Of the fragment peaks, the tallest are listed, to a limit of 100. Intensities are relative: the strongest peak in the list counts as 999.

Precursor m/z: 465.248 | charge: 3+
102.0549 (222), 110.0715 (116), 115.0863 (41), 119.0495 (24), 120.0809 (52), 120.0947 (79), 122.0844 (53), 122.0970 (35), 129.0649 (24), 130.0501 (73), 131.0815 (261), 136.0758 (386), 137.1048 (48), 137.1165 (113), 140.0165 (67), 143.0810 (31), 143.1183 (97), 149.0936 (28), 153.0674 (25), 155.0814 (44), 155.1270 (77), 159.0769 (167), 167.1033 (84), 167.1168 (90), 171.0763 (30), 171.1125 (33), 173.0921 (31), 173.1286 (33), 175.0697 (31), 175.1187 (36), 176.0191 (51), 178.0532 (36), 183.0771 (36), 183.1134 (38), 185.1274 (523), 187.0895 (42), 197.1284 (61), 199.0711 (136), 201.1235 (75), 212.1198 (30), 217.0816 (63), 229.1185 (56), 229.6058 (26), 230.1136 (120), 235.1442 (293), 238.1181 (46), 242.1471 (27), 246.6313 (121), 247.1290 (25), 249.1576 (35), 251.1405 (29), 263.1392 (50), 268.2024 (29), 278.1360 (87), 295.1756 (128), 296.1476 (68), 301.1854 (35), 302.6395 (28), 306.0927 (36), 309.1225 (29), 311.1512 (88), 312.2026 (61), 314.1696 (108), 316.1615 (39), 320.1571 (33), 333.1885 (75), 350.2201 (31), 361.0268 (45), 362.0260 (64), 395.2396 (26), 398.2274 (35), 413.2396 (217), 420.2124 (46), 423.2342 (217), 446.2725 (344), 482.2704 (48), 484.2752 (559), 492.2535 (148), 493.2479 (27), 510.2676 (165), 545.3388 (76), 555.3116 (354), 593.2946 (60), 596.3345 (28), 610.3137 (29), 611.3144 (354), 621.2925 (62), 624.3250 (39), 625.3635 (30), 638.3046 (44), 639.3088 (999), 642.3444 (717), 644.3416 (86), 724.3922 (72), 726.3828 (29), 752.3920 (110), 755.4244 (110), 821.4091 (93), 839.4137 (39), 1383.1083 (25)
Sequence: R[Label:13C(6)15N(4)]QQSEISAAVER[Label:13C(6)15N(4)], 0.99
Chemical formula: C43[13C]12H96N12[15N]8O21
Calculated mass: 1392.7224 Da
Explained intensity: 65%
Bonds covered: 10 of 11
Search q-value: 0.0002
Neutral mass: 1392.722 Da
Residues whose order the peaks leave open: R1-Q2
Peak assignments: 102.0549 [E immonium]; 115.0863 [int AA-CO]; 131.0815 [int SA-CO]; 143.0810 [int AA]; 143.1183 [int AV-CO]; 159.0769 [int SA]; 167.1168 [y1-H2O]; 171.1125 [int AV]; 173.1286 [int IS-CO]; 183.1134 [int IS-H2O]; 185.1274 [y1]; 199.0711 [int SE-H2O]; 201.1235 [int IS]; 212.1198 [b3(2+)]; 217.0816 [int SE]; 229.1185 [int VE]; 230.1136 [int SAA]; 246.6313 [b4-H2O(2+)]; 295.1756 [b2]; 311.1512 [b5-H2O(2+)]; 314.1696 [y2]; 320.1571 [b5(2+)]; 395.2396 [a3]; 413.2396 [y3]; 420.2124 [b7(2+)]; 423.2342 [b3]; 482.2704 [a4]; 484.2752 [y4]; 492.2535 [b4-H2O]; 510.2676 [b4]; 555.3116 [y5]; 611.3144 [a5]; 621.2925 [b5-H2O]; 639.3088 [b5]; 642.3444 [y6]; 724.3922 [a6]; 752.3920 [b6]; 755.4244 [y7]; 821.4091 [b7-H2O]

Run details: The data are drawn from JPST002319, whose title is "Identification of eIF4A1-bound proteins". Organism(s): Homo sapiens. The sample: strain: HEK293; material: cells; extract: streptavidin pulldown; silac mix: light naive cells vs heavy SBP-tagged eIF4A1-expressing cells. Proteins were cut into peptides with trypsin. Run on Q Exactive.